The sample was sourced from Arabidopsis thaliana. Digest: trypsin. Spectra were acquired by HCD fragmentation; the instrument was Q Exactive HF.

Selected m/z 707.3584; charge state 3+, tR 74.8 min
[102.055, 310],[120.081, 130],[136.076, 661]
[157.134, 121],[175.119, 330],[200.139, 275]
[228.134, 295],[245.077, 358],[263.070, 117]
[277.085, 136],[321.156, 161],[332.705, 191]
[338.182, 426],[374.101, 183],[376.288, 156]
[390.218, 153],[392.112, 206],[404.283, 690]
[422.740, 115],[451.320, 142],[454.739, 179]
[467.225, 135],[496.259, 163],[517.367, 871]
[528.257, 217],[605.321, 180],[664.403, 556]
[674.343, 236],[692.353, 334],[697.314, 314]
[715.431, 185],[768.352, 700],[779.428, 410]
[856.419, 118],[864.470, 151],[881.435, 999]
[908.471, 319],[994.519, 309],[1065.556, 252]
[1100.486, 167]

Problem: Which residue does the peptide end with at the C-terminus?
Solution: Arginine, R.

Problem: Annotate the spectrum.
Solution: 102.055 E immonium; 136.076 Y immonium; 175.119 y1; 245.077 int(DE); 263.070 int(M(ox)D); 277.085 int(EM(ox)); 321.156 y2-17; 338.182 y2; 374.101 int(M(ox)DE-18); 376.288 a1; 392.112 int(M(ox)DE); 404.283 b1; 467.225 y3; 517.367 b2; 664.403 b3; 697.314 y5; 715.431 b4-64; 768.352 y6; 779.428 b4; 881.435 y7; 908.471 b5; 994.519 y8; 1065.556 y9

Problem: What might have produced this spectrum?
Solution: (tmtpro)-VLM(ox)DEM(ox)AIIATEEYR [0.99]

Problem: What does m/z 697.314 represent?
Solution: At m/z 697.314: y5, corresponding to the last 5 residues (TEEYR), charge 1+.

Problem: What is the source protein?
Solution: Phosphoenolpyruvate carboxylase 2 (PPC2, Q5GM68), residues 708 to 722; it is shared, with other genes numbering 2.

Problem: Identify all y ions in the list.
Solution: y1, y2, y3, y5, y6, y7, y8 and y9.

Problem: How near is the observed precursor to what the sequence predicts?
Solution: Error in ppm: +1.5 (calculated m/z 707.3573).